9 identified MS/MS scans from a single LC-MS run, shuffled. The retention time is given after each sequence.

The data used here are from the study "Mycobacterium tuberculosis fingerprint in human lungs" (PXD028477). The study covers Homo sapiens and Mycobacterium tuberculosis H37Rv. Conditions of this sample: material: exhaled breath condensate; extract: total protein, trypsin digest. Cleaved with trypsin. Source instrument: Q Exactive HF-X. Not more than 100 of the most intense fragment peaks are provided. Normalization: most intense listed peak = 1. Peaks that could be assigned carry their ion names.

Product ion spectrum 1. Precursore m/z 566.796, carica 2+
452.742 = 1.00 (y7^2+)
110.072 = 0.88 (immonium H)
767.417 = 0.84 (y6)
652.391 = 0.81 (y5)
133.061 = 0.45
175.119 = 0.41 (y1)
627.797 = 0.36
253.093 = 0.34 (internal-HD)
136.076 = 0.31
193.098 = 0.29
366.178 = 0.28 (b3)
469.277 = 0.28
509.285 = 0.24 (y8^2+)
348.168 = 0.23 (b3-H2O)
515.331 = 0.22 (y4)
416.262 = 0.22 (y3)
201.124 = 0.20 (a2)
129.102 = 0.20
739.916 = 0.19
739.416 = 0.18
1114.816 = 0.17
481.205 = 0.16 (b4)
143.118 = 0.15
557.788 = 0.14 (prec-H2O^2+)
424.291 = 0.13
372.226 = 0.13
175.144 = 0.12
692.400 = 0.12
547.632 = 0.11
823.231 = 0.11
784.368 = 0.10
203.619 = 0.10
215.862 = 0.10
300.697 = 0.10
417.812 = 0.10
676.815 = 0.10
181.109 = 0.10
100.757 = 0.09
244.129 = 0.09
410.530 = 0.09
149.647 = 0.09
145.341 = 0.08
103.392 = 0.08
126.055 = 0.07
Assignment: DLHDHVIQR
Conf.: very strong
tR = 15.6 min

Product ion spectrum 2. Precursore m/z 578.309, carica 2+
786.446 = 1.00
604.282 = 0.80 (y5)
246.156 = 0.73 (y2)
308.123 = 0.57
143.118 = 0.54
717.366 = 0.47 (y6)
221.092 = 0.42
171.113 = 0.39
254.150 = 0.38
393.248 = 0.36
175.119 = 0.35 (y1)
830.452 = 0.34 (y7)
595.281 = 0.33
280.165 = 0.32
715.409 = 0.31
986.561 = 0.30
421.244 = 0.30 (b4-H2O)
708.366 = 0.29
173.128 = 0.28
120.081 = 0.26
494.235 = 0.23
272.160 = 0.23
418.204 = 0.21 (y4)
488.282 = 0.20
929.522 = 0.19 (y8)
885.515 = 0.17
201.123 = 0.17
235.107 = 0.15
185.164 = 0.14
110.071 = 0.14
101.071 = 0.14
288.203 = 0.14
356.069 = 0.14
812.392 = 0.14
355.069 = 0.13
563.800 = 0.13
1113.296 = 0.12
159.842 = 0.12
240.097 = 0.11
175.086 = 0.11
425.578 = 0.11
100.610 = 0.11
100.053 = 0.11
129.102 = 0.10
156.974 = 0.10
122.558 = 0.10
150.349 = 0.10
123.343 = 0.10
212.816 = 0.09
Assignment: EPVLLWGDAR
Conf.: very strong
tR = 51.4 min

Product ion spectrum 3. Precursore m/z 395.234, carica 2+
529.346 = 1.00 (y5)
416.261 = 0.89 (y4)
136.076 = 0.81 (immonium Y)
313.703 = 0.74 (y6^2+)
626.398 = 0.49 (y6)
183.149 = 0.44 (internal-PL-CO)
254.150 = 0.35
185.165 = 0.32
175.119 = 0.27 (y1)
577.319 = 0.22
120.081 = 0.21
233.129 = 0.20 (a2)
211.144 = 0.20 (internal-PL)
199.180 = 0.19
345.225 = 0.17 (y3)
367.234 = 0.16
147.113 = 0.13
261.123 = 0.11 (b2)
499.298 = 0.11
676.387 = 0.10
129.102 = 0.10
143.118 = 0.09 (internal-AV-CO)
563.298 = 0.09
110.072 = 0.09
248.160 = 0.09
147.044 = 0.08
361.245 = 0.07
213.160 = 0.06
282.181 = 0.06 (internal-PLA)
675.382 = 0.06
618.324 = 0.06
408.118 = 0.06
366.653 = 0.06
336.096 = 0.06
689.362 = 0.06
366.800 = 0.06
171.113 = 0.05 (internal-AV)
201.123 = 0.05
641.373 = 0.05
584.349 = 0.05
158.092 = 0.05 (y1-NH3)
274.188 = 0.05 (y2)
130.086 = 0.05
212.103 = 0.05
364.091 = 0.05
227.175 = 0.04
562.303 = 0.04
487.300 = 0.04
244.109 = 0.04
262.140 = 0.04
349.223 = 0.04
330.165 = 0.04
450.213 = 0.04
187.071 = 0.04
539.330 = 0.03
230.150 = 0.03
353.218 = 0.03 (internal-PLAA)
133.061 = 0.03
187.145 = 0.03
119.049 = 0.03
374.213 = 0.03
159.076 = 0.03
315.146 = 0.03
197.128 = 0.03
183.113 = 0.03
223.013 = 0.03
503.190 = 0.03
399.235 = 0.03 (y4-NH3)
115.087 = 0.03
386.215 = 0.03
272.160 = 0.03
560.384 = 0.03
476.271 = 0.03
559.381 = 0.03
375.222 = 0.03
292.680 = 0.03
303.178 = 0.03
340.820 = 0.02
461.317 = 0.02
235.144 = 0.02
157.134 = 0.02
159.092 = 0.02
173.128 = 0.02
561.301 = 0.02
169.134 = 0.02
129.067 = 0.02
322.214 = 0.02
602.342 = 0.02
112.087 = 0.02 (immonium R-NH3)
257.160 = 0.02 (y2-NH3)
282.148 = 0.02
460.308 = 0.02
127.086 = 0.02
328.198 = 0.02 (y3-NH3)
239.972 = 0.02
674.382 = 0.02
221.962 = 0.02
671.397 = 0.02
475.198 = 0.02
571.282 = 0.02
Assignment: YPLAAVR
Conf.: very strong
tR = 25.3 min

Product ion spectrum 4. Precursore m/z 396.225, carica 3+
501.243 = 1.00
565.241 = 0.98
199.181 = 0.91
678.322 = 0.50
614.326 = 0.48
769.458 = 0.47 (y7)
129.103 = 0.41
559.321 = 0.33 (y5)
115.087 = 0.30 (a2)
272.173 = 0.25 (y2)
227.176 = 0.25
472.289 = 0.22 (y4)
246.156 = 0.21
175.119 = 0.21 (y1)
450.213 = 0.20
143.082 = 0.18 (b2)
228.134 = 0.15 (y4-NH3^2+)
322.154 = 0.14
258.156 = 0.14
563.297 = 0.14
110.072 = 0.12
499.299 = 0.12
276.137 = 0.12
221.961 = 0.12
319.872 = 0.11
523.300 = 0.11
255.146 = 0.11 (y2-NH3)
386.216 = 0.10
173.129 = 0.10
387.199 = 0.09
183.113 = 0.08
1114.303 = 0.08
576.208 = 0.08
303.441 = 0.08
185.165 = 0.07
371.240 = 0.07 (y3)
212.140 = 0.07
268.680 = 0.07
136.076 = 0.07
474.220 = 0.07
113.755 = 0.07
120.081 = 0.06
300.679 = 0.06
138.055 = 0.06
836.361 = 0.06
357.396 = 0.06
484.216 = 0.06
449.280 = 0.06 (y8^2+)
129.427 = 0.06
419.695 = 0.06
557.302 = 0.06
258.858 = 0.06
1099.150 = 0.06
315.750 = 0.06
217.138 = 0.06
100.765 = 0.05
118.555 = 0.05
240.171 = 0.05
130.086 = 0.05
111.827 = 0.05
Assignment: AAM[Oxidation]KPISTVPR
Conf.: very strong
tR = 16.3 min

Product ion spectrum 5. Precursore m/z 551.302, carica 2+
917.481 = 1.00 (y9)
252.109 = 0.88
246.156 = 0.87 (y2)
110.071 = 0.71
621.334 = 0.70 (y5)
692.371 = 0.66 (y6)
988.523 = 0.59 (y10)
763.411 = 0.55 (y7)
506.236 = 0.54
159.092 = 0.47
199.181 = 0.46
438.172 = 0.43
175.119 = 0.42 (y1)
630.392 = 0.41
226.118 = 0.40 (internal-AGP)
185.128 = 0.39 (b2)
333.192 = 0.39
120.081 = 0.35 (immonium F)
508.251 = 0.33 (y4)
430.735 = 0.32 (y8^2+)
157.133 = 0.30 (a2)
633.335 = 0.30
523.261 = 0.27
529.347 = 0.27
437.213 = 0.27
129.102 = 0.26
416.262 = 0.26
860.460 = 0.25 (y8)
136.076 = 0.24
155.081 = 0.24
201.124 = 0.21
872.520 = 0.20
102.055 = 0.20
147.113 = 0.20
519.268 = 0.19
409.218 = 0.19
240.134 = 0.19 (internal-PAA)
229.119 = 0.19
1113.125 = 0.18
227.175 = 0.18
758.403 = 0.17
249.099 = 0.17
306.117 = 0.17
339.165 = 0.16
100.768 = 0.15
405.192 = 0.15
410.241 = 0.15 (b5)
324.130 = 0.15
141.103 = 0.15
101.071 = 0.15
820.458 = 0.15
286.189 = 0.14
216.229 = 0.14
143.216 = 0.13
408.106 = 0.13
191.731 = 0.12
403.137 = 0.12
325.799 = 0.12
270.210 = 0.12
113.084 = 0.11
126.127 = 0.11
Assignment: IAGPAALFDAR
Conf.: strong
tR = 49.2 min

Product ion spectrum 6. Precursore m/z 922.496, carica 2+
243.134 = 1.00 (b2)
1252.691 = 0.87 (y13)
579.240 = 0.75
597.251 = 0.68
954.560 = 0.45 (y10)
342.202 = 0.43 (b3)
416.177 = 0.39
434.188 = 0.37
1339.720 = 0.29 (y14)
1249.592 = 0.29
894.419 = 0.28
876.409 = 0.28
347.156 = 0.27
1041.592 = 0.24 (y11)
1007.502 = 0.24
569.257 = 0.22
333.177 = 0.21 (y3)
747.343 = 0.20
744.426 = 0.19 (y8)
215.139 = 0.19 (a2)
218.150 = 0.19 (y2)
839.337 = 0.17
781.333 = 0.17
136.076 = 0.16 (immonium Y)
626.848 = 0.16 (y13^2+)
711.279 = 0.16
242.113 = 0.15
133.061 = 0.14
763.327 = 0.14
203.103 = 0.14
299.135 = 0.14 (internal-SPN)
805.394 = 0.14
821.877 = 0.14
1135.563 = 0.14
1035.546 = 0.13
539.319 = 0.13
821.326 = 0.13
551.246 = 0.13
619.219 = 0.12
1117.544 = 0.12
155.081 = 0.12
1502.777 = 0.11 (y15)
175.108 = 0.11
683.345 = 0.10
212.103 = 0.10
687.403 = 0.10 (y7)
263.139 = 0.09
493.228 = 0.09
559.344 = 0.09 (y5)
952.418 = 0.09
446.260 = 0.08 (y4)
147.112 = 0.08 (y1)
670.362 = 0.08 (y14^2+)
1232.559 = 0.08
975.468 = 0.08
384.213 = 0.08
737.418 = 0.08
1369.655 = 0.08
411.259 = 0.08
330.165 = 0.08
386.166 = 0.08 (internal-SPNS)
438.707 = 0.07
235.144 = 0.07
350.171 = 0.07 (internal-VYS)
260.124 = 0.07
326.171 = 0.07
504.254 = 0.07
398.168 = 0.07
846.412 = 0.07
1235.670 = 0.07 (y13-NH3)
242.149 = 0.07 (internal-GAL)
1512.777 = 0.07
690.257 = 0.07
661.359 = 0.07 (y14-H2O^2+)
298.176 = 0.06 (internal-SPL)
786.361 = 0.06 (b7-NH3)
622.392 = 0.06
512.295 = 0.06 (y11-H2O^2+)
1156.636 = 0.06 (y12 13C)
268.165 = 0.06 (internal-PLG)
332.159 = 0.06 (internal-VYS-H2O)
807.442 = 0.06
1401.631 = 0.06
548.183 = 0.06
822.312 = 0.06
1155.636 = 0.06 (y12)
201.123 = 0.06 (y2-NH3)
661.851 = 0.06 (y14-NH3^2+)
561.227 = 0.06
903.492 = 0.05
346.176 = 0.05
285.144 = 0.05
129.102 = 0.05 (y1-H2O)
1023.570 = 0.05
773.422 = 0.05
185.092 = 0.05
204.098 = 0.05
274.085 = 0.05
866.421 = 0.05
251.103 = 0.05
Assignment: LEVYSPNSPLGGALIDAK
Conf.: very strong
tR = 58.2 min

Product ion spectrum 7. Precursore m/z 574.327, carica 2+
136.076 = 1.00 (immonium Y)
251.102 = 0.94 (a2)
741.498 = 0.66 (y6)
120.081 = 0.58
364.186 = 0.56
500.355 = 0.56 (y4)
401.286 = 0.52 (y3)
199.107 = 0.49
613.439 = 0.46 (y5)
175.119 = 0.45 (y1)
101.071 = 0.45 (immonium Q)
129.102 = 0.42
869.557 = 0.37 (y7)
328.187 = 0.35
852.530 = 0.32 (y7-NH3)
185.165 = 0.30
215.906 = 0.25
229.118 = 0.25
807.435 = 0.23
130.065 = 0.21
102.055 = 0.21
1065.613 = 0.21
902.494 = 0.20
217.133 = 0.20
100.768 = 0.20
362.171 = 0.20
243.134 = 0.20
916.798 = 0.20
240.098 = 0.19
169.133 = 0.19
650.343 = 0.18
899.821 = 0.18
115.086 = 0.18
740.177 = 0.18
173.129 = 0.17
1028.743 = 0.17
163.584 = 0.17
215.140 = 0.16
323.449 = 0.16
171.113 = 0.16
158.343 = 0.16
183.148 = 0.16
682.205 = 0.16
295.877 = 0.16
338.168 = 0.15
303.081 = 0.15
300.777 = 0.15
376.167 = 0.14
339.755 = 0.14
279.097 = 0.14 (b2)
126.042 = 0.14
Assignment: DYQQLVLIR
Conf.: very strong
tR = 51.3 min

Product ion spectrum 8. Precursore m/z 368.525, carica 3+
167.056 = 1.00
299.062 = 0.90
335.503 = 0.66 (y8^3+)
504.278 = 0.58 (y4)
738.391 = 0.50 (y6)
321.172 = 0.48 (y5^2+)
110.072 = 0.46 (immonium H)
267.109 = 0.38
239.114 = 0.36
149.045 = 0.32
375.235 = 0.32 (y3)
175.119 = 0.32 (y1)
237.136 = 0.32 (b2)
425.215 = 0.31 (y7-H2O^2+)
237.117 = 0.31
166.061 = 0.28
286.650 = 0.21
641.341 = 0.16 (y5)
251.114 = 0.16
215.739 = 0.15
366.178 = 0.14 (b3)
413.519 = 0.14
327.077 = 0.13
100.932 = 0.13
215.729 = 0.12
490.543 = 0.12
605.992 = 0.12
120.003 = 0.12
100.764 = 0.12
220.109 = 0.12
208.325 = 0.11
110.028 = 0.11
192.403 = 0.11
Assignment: VHEPHETVR
Conf.: very strong
tR = 12.7 min

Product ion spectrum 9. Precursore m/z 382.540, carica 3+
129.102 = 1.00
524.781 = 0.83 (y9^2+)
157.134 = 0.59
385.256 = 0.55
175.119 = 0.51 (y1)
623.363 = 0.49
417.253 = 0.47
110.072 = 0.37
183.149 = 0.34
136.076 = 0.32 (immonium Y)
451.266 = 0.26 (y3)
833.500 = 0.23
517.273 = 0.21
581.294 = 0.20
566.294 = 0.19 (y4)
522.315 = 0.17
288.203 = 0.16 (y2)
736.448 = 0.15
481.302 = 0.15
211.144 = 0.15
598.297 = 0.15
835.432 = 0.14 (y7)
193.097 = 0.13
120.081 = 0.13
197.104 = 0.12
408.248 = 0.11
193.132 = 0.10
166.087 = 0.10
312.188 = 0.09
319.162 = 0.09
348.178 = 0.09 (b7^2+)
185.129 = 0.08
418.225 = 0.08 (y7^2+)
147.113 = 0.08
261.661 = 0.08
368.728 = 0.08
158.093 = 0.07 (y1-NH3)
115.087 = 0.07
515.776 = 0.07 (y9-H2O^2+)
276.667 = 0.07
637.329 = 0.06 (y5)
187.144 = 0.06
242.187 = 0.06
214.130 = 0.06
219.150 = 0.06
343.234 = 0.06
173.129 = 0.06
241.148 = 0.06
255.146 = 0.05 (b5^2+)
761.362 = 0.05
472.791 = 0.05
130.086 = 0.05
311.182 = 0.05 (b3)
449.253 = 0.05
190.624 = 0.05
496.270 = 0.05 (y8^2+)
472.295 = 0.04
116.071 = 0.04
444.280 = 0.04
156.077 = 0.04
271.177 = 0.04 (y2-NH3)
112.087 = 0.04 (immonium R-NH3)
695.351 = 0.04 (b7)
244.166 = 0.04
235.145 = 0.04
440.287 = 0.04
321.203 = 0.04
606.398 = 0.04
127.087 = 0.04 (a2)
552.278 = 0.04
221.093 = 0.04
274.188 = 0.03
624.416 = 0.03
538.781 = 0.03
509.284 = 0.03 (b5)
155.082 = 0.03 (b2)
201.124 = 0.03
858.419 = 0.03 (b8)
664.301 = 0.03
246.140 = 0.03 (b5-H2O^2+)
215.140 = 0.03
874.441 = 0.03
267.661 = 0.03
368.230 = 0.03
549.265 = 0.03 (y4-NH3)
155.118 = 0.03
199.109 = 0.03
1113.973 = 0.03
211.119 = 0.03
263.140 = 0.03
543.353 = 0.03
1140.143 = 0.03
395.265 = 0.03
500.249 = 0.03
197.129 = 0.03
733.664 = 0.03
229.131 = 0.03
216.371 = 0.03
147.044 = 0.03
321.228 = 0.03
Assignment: PGRPTADYLR
Conf.: strong
Also possible: QKKM[Oxidation]YYLR, very weak
Another sequence also explains some of the peaks.
Probably mixed in: ALKPITHPLR (3+, m/z 382.58): b2 185.13, y3 385.26, y4 522.32, y5 623.36, y6 736.45, y7 833.50
tR = 18.8 min